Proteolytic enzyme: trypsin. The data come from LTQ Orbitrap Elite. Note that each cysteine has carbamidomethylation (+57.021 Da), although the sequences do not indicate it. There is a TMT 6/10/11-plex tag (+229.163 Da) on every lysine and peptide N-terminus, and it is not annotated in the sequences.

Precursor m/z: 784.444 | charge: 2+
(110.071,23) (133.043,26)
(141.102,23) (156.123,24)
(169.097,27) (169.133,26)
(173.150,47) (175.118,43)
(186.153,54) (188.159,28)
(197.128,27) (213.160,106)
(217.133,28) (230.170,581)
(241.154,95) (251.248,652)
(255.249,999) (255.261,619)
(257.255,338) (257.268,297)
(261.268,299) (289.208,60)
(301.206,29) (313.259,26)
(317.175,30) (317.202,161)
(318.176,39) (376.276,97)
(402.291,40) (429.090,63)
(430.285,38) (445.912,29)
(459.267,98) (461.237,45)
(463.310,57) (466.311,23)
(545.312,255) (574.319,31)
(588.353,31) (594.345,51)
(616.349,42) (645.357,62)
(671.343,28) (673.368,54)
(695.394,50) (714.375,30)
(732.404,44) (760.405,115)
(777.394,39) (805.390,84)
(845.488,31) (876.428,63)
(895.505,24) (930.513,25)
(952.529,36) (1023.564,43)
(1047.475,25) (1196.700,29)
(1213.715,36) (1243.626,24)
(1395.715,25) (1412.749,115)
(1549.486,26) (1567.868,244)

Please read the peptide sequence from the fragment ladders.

With a charge of 2+, the precursor at m/z 784.444 amounts to 1566.873 Da as a neutral molecule.

Reading from the C-terminal end, the y series starts at water plus a proton (19.018):
y1 376.276: +357.258 = K(+229.16)
y2 463.310: +87.034 = S
y3 594.345: +131.035 = M
y4 695.394: +101.049 = T
y6 895.505: +200.111 = a gap, perhaps L/I + S, or T + V
y7 952.529: +57.024 = G
y8 1023.564: +71.035 = A
MH+ - last y ion: 544.32 = a stretch of undetermined residues

Take a proton (1.007) as the start and read the b series from the N-terminus:
b1 317.202: +316.195 = S with the terminal +229.16
b2 430.285: +113.083 = L/I
b3 545.312: +115.027 = D
b4 616.349: +71.037 = A
b5 673.368: +57.019 = G
b6 760.405: +87.037 = S

The complement of y 695.394 lies 113.09 from b 760.405: L/I

The matching peptide is SLDAGSLTMSK; 1566.869 Da is its calculated mass. The mass differences alone cannot distinguish L from I.

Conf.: firm, 99%
Assigned peaks: 376.276 y1, 463.310 y2, 594.345 y3, 695.394 y4, 895.505 y6, 952.529 y7, 1023.564 y8, 317.202 b1, 430.285 b2, 545.312 b3, 616.349 b4, 673.368 b5, 760.405 b6, 289.208 a1, 402.291 a2, 588.353 a4, 732.404 a6, 1567.868 prec, 230.170 tag ion